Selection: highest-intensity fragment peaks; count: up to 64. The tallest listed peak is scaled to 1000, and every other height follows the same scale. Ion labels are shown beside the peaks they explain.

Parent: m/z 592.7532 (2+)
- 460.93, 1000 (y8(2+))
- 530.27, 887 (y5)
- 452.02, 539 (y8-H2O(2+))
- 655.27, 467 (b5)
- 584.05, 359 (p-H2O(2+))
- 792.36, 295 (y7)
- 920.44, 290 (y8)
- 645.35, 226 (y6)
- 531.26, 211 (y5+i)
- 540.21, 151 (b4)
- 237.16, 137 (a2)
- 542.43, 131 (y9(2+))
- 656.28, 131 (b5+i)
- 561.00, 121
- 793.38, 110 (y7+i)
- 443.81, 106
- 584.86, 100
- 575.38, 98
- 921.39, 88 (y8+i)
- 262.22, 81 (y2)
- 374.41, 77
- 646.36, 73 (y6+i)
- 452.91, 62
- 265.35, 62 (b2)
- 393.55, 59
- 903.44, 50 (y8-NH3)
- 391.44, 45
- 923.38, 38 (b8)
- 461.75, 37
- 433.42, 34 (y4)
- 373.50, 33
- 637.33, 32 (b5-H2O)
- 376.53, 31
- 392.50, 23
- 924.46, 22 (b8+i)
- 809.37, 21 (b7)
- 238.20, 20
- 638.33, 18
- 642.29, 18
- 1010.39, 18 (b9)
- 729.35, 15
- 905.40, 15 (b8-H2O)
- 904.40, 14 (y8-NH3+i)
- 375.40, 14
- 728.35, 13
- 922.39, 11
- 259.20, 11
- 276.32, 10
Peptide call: TYQM(+15.99)DPGNSR, probability 0.99
Molecular formula: C47H73N15O19S
Calculated mass: 1183.4928 Da
Precursor error: -0.8 ppm
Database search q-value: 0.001
Source protein: Delta-aminolevulinic acid dehydratase (hemB, P77969)
Position in protein: 222-231
Species: Synechocystis sp.
Observed mass: 1183.492 Da

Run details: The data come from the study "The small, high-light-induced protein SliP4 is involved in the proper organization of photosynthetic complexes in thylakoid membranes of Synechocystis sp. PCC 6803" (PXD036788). Sample origin: Synechocystis sp. PCC 6803. enzyme=trypsin. Data acquired on LTQ Orbitrap Velos. Low-resolution MS/MS; allow 0.5 m/z on fragment masses.